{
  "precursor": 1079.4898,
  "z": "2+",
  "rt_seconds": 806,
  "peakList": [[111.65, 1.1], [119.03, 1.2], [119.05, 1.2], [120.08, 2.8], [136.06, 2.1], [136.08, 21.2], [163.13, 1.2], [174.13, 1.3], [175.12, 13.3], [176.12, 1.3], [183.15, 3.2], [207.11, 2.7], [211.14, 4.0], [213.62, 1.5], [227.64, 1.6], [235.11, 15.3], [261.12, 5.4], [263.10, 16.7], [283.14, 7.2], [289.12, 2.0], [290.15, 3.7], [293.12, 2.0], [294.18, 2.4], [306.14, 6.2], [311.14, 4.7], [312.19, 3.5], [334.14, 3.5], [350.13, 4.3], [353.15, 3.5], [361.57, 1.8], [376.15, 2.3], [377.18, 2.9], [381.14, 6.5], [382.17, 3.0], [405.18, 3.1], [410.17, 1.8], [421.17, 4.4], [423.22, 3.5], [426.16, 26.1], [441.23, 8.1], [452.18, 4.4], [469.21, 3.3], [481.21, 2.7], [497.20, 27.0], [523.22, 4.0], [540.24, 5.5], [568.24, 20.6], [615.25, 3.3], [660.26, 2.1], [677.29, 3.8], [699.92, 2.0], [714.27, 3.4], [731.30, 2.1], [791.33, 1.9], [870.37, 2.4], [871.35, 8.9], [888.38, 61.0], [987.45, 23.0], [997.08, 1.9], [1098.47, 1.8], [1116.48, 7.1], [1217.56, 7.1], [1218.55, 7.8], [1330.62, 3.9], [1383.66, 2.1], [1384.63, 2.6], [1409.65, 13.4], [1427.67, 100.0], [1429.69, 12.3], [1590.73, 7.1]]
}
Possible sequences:
1) DFYAAYPLTEVPNGSNEDR (99%)
Molecular formula: C95H136N24O34
Precursor mass error: -0.0 ppm
Matched intensity: 80%
Neutral mass: 2156.965 Da
Fragment matches: 120.08 -> imm(F), 136.08 -> imm(Y), 175.12 -> y1, 176.12 -> y1 iso1, 183.15 -> internal PL-CO, 211.14 -> internal PL, 235.11 -> a2, 261.12 -> internal YP, 263.10 -> b2, 283.14 -> internal FY-CO, 290.15 -> y2, 294.18 -> internal PLT-H2O, 306.14 -> internal YAA, 311.14 -> internal FY, 312.19 -> internal PLT, 382.17 -> internal FYA, 426.16 -> b3, 441.23 -> internal PLTE, 497.20 -> b4, 540.24 -> a5, 568.24 -> b5, 660.26 -> y6-NH3, 677.29 -> y6, 731.30 -> b6, 791.33 -> y7, 870.37 -> y8-H2O, 871.35 -> y8-NH3, 888.38 -> y8, 987.45 -> y9, 1098.47 -> y10-H2O, 1116.48 -> y10, 1330.62 -> y12, 1409.65 -> y13-H2O, 1427.67 -> y13, 1590.73 -> y14

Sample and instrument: The proteins had been digested by trypsin. Instrument used: Orbitrap Fusion Lumos.